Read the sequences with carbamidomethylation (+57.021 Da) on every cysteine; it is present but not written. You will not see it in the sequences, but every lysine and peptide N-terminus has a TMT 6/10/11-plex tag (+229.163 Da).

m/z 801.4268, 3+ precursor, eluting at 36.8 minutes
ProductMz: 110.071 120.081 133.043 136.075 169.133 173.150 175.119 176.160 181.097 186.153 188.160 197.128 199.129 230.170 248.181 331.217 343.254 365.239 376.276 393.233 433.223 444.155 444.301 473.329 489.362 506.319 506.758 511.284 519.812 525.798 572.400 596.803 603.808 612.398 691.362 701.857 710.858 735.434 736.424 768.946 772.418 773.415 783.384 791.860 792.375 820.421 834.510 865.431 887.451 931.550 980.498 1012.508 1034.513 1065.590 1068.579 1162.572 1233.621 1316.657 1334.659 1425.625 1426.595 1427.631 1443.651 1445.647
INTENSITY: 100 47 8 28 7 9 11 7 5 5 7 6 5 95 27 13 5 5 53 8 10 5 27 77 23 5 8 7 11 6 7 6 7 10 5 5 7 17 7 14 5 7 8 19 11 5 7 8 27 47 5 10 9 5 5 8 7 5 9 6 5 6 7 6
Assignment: TIPACDFQATHPVMDLK
Confidence: near certain
Also possible: -
PTMs: only the fixed ones
Molecular formula: C101[13C]8H174N24[15N]2O30S2
Error: +1.9 ppm
Matched intensity: 57%
Backbone bonds with an ion: 14 of 16
Source protein: Interleukin-6 receptor subunit beta (IL6ST, P40189)
Protein positions: 415-431
Taxon: Homo sapiens
Precursor neutral mass: 2401.259 Da
Identified fragments: [(110.071, "imm H"), (120.081, "imm F"), (133.043, "imm C(cam)"), (169.133, "int. PV-CO"), (197.128, "int. PV"), (230.170, "cleaved tag"), (331.217, "b1"), (376.276, "y1"), (444.155, "int. PACD"), (444.301, "b2"), (489.362, "y2"), (525.798, "y7-H2O(2+)"), (612.398, "b4"), (735.434, "y4"), (772.418, "b5"), (834.510, "y5"), (887.451, "b6"), (931.550, "y6"), (1034.513, "b7"), (1162.572, "b8"), (1233.621, "b9"), (1316.657, "b10-H2O"), (1334.659, "b10")]

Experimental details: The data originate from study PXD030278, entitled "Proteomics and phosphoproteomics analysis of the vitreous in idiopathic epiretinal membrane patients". Source species: Homo sapiens. Sample conditions: material: vitreous humor. Digestion of the proteins employed trypsin. The fragmentation method was HCD, and the measurements were made on Orbitrap Exploris 480.